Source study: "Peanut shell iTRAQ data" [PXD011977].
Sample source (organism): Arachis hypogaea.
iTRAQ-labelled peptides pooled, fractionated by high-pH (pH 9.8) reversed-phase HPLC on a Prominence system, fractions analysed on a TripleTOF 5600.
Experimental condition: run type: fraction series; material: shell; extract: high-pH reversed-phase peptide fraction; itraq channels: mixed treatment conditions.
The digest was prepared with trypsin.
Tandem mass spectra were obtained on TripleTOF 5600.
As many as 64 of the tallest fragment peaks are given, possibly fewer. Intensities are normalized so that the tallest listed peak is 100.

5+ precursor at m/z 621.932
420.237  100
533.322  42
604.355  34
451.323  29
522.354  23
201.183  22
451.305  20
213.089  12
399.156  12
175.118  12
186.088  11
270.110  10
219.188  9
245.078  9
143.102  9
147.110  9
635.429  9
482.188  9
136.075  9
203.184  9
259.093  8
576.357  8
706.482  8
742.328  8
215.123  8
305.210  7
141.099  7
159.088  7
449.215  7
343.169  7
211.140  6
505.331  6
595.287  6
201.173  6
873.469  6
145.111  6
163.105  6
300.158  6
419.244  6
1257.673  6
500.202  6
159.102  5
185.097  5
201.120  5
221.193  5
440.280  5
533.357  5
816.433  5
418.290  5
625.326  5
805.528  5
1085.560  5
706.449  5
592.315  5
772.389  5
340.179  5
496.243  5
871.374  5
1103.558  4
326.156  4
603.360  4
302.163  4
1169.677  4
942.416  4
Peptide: [iTRAQ8plex]-DIAPDGETLEEANANLDEVVALAK[iTRAQ8plex]
Assignment confidence: fairly confident, 90%
Runners-up: none found
Mods: an iTRAQ 8-plex tag on the N-terminus and an iTRAQ 8-plex tag on K24; Molecular formula: C120[13C]14H221N33[15N]2O48; Calculated mass: 3104.6339 Da; Backbone bonds with an ion: 10 of 23; Order taken from the database: P4-D5, E7-T8, L9-V20
Peak identities:
420.237  100 = b1
533.322  42 = b2
604.355  34 = b3
451.323  29 = y1
522.354  23 = y2
201.183  22 = n/a
451.305  20 = n/a
213.089  12 = n/a
399.156  12 = n/a
175.118  12 = n/a
186.088  11 = internal AN
270.110  10 = internal PDG
219.188  9 = n/a
245.078  9 = internal DE
143.102  9 = n/a
147.110  9 = n/a
635.429  9 = y3
482.188  9 = n/a
136.075  9 = n/a
203.184  9 = n/a
259.093  8 = internal EE
576.357  8 = a3
706.482  8 = y4
742.328  8 = n/a
215.123  8 = n/a
305.210  7 = tag ion
141.099  7 = n/a
159.088  7 = n/a
449.215  7 = n/a
343.169  7 = n/a
211.140  6 = n/a
505.331  6 = a2
595.287  6 = n/a
201.173  6 = n/a
873.469  6 = b6
145.111  6 = n/a
163.105  6 = n/a
300.158  6 = n/a
419.244  6 = n/a
1257.673  6 = n/a
500.202  6 = n/a
159.102  5 = n/a
185.097  5 = n/a
201.120  5 = n/a
221.193  5 = n/a
440.280  5 = n/a
533.357  5 = n/a
816.433  5 = b5
418.290  5 = n/a
625.326  5 = n/a
805.528  5 = n/a
1085.560  5 = b8-H2O
706.449  5 = n/a
592.315  5 = n/a
772.389  5 = n/a
340.179  5 = n/a
496.243  5 = n/a
871.374  5 = n/a
1103.558  4 = b8
326.156  4 = n/a
603.360  4 = n/a
302.163  4 = n/a
1169.677  4 = n/a
942.416  4 = n/a